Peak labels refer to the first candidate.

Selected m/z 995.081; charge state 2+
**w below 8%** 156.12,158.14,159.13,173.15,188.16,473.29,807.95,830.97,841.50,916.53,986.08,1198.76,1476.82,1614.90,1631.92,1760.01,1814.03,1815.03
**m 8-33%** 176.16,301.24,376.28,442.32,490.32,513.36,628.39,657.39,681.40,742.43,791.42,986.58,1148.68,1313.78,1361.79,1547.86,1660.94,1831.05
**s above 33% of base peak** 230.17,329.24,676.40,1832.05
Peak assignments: 230.17 = intact tag | 301.24 = a1+ | 329.24 = b1+ | 376.28 = y1+ | 442.32 = b2+ | 473.29 = y2-NH3+ | 490.32 = y2+ | 513.36 = b3+ | 628.39 = b4+ | 657.39 = b8++ | 676.40 = y3+ | 681.40 = y7++ | 742.43 = b5+ | 791.42 = y4+ | 830.97 = y10++ | 841.50 = b6+ | 986.08 = precursor-H2O++ | 986.58 = precursor-NH3++ | 1148.68 = y5+ | 1198.76 = b7+ | 1313.78 = b8+ | 1361.79 = y7+ | 1476.82 = y8+ | 1547.86 = y9+ | 1660.94 = y10+
Possible peptides:
1. (+229.16)-VIADNVK(+229.16)DWNK(+229.16), probability 0.99
Modified residues: a TMT 6/10/11-plex tag on the N-terminus, a TMT 6/10/11-plex tag on K7 and a TMT 6/10/11-plex tag on K11 | Explained intensity: 79% | Cleavages seen: 10 of 10 | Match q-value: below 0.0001 | Residues the ladder does not order: none

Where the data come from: The sample was taken from Equus caballus. Recorded for this sample: strain: Warmblood; material: gluteus medius muscle; mixed groups: myofibrillar myopathy and control horses in one TMT10 set; extract: RIPA buffer protein extract, tryptic peptides. Proteolysis was carried out with trypsin. Mass spectrometer: Q Exactive HF.